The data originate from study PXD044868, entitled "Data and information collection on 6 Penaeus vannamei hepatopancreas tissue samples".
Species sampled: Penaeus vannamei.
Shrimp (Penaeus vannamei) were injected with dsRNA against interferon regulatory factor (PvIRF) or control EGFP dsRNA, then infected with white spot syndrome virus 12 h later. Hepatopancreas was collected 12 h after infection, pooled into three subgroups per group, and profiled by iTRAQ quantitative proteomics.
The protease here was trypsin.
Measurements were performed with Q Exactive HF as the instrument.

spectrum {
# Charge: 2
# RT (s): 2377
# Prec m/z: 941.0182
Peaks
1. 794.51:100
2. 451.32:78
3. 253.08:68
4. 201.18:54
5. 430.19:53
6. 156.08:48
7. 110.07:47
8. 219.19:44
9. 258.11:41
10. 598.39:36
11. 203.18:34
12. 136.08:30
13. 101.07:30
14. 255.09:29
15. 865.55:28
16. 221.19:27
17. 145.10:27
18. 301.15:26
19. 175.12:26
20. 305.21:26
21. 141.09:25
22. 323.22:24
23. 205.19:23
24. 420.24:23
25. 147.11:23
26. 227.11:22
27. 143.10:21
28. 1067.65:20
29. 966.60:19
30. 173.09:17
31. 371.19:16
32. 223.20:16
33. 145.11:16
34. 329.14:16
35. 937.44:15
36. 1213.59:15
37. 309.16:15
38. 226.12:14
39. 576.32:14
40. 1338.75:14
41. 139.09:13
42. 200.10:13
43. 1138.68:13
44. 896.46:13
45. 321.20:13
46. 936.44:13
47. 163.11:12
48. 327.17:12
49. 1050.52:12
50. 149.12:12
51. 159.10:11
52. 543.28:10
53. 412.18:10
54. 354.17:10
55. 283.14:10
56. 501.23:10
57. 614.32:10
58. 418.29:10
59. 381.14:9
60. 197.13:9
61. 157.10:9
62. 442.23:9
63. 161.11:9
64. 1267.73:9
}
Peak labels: 101.07 imm. Q, 145.10 a2, 173.09 b2, 283.14 b3-H2O, 301.15 b3, 329.14 internal-AQE, 371.19 internal-QEI, 412.18 b4-H2O, 430.19 b4, 442.23 internal-AQEI, 451.32 y1, 543.28 b5, 598.39 y2, 614.32 b6, 794.51 y4, 865.55 y5, 966.60 y6, 1067.65 y7, 1138.68 y8, 1267.73 y9, 1338.75 y10
Candidates: {"TAQEIAEATTAPVFK[iTRAQ8plex]": 0.99}
Theoretical neutral mass: 1880.0198 Da
Precursor mass error: +1.1 ppm